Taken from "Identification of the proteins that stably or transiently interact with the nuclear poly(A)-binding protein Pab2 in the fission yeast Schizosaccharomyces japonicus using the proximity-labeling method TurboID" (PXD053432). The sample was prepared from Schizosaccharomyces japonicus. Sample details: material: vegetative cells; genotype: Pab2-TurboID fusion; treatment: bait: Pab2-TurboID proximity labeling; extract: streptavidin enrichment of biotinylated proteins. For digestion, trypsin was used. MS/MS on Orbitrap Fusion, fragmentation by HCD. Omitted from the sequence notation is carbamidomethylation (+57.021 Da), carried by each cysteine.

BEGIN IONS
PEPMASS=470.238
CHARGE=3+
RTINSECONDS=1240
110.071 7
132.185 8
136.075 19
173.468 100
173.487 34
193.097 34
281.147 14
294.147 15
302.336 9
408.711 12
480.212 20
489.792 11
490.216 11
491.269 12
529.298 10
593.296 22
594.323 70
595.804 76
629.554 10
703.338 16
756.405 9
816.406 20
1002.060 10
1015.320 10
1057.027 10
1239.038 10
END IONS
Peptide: THHNVGGLLADM[Oxidation]K
Probability: 90%
Chemical formula: C59H97N19O19S | Monoisotopic mass: 1407.6929 Da | Intensity explained: 23% | Bond coverage: 5 of 12
Ions assigned: 110.071 immonium H, 294.147 y2, 408.711 b8++, 480.212 y4, 490.216 b4, 529.298 y5-CH4SO, 593.296 y5, 703.338 b7, 816.406 b8